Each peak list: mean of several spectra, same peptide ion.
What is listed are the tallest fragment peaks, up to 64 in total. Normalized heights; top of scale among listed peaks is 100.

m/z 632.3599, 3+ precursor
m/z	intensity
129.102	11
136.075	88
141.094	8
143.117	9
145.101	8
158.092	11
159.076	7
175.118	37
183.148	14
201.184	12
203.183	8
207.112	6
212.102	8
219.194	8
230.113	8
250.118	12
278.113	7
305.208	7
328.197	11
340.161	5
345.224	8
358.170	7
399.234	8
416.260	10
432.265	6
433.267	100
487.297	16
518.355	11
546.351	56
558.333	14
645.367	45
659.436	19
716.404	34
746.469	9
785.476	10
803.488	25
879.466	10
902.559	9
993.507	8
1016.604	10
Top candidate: (itraq8)-QILSGVNYASAAAGIR (confident)
Modified residues: an iTRAQ 8-plex tag on the N-terminus; Elemental formula: C76[13C]7H139N24[15N]O25; Cleavages seen: 14 of 15; Source protein: GDSL esterase/lipase At1g29670 (At1g29670, Q9C7N4); Order not shown by the fragments: G14-I15
Ions assigned:
  433.267 b1
  136.075 imm(Y)
  546.351 b2
  645.367 y7
  175.118 y1
  716.404 y8
  803.488 b5
  659.436 b3
  487.297 y5
  558.333 y6
  250.118 internal NY-CO
  518.355 a2
  158.092 y1-NH3
  328.197 y3-NH3
  785.476 b5-H2O
  416.260 y4
  879.466 y9
  1016.604 b7
  746.469 b4
  902.559 b6
  230.113 internal ASA
  993.507 y10
  212.102 internal ASA-H2O
  345.224 y3
  399.234 y4-NH3
  305.208 cleaved tag
  358.170 internal SGVN
  278.113 internal NY
  159.076 internal AS

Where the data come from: The sample was taken from Arabidopsis thaliana. The peptide ions were fragmented by HCD.